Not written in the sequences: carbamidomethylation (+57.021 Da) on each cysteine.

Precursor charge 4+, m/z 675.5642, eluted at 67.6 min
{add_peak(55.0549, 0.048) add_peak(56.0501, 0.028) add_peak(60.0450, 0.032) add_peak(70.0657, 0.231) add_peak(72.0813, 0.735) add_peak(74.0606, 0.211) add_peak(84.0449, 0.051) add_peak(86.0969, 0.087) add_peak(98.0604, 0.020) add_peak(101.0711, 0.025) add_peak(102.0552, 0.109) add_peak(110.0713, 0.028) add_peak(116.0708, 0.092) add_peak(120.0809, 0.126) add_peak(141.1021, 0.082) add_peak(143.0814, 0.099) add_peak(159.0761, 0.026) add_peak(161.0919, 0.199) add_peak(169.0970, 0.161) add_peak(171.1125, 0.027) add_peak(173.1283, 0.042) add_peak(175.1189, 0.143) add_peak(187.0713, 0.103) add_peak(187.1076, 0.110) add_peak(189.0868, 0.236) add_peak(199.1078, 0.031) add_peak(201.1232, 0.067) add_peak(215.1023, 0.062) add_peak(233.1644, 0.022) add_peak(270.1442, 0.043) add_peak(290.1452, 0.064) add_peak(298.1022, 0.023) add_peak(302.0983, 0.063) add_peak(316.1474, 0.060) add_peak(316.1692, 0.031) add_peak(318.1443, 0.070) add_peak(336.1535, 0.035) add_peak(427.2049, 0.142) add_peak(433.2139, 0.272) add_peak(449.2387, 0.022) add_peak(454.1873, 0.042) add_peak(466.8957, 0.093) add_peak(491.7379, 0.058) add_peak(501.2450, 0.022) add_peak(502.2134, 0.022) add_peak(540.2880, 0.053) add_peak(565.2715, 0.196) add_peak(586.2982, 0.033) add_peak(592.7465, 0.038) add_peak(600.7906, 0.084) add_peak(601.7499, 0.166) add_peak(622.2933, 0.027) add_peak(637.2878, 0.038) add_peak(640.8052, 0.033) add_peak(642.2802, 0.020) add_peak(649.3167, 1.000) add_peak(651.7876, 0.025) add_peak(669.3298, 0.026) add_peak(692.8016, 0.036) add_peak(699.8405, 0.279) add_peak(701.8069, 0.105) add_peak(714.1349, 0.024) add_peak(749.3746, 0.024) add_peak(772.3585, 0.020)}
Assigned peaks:
175.12: y1
290.15: y2
427.20: y3
540.29: y4
669.33: y5
491.74: y8(2+)
565.27: y9(2+)
600.79: y10(2+)
649.32: y11(2+)
433.21: y11(3+)
699.84: y12(2+)
466.90: y12(3+)
749.37: y13(2+)
189.09: b2
336.15: b3
449.24: b4
586.30: b5
772.36: b7
601.75: b11(2+)
701.81: b13(2+)
640.81: y11-NH3(2+)
318.14: b3-H2O
592.75: b11-H2O(2+)
642.28: b12-H2O(2+)
692.80: b13-H2O(2+)
60.05: a1
161.09: a2
141.10: internal PA-CO
159.08: internal GE-CO
169.10: internal PA
171.11: internal TP-CO
173.13: internal VT-CO
187.07: internal GE
187.11: internal DV-CO
199.11: internal TP
201.12: internal VT
215.10: internal DV
270.14: internal TPA
302.10: internal GED
316.15: internal DVT
501.25: internal PAFGQ
70.07: P immonium
72.08: V immonium
74.06: T immonium
84.04: E-H2O immonium
86.10: L/I immonium
101.07: Q immonium
102.06: E immonium
110.07: H immonium
120.08: F immonium
Plausible peptides:
1. STFIHGEEGEDVTPAFGQQEIHDR - 99%
PTMs: none
Formula: C116H171N33O42
Monoisotopic mass: 2698.2259 Da
Error: +0.7 ppm
Explained intensity: 92%
Bonds covered: 16 of 23
Protein: RAN protein binding protein (CNAG_03722, J9VGF1)
Residues the ladder does not order: S1-T2, G6-E7, E8-D11, G17-Q19

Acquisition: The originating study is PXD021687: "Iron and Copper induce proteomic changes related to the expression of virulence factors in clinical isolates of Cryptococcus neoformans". Sample: Cryptococcus neoformans VNI. The sample: strain: clinical isolate 2807 (VNI); material: cytoplasmic protein extract of yeast cells; medium: minimal medium. The peptides result from digestion with trypsin. Tandem mass spectra were obtained on Q Exactive HF.